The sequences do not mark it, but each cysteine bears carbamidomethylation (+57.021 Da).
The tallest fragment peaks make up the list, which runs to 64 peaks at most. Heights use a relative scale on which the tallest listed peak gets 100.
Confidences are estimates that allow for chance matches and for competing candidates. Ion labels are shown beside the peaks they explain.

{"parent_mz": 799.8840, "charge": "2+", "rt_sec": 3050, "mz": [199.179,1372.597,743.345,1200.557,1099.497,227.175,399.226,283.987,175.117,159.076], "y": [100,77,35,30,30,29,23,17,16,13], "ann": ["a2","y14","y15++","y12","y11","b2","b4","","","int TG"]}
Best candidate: LLGDTAEVSTGSGQNK plus a sodium ion in place of a proton (+21.982 Da), site not determined
Reliability: about even, 40%
Next best: another sequence or form - about even, 60%

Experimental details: Peptides were produced with trypsin as the protease. MS instrument: Q Exactive.